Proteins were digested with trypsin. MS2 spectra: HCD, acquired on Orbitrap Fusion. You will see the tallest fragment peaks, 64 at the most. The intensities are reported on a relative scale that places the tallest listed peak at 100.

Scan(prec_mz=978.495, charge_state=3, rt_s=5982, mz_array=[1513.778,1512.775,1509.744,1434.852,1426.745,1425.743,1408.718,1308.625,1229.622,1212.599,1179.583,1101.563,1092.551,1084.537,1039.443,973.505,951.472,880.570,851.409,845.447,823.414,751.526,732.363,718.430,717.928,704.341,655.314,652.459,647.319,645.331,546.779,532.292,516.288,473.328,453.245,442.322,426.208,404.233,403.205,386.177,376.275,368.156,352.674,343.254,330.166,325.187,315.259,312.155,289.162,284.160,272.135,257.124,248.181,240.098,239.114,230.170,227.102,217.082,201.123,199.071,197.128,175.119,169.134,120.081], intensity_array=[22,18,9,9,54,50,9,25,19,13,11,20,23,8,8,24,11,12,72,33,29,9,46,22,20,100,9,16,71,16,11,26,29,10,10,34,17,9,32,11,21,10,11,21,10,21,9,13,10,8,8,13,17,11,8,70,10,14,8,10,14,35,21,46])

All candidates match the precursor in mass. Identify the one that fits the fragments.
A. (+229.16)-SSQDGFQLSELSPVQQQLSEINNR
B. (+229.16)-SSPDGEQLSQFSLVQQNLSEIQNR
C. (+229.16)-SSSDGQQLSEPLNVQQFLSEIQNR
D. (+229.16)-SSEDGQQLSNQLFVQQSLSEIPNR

Option A.

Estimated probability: 0.99
What each peak is: 704.34 [b5], 851.41 [b6], 647.32 [b4], 230.17 [tag ion], 1426.75 [y12 isotope], 1425.74 [y12], 120.08 [Imm-F], 732.36 [y6], 175.12 [y1], 845.45 [y7], 403.21 [y3], 823.41 [a6], 516.29 [y4], 532.29 [b3], 1308.63 [b10], 973.51 [y8], 1092.55 [b8], 1513.78 [y13 isotope], 169.13 [PV-CO internal], 325.19 [PVQ internal], 1101.56 [y9], 1229.62 [y10], 1512.78 [y13], 645.33 [y5], 217.08 [SE internal], 197.13 [PV internal], 312.16 [LSE-H2O internal], 1212.60 [y10-NH3], 257.12 [QQ internal], 1179.58 [b9], 386.18 [y3-NH3], 289.16 [y2], 199.07 [SE-H2O internal], 453.25 [PVQQ internal], 330.17 [LSE internal], 1408.72 [y12-NH3], 404.23 [b2], 1084.54 [y9-NH3], 272.14 [y2-NH3], 284.16 [SPV internal], 201.12 [LS internal]